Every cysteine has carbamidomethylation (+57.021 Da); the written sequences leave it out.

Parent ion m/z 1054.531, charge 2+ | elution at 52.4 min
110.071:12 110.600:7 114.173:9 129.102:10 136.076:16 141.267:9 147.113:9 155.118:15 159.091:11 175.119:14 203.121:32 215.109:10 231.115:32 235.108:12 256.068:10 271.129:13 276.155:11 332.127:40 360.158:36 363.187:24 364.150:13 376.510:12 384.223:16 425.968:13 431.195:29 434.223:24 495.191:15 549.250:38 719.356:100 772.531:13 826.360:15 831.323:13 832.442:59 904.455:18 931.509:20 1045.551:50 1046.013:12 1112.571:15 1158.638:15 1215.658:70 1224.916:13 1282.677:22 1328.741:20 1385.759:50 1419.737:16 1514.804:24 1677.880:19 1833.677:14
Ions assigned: y1-H2O at 129.102, immonium Y at 136.076, y1 at 147.113, a2 at 203.121, b2 at 231.115, AY internal at 235.108, y2 at 276.155, MEA internal at 332.127, b3 at 360.158, y3 at 363.187, EAY internal at 364.150, GLNV internal at 384.223, b4 at 431.195, y4 at 434.223, MEAY internal at 495.191, y5 at 549.250, y7 at 719.356, y8 at 832.442, y9 at 931.509, y10 at 1045.551, p-NH3²⁺ at 1046.013, y11 at 1158.638, y12 at 1215.658, y13 at 1328.741, y14 at 1385.759, y15 at 1514.804, y16 at 1677.880
Proposed peptide: VMEAYEGLGLNVIGIDASEK
Estimated probability: 0.99
Also possible: none close
Elemental formula: C92H150N22O32S
Matched intensity: 75%
Backbone bonds with an ion: 17 of 19
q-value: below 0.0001
From protein: GMP synthase [glutamine-hydrolyzing] (guaA, A0A2D3LLC2)
Position in protein: 258-277
Protein's organism: Prevotella intermedia

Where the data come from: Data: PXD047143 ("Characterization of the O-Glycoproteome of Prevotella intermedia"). Derived from Prevotella intermedia ATCC 25611 = DSM 20706. The sample: strain: ATCC 25611. Digested with trypsin. Instrument used: Orbitrap Fusion Lumos.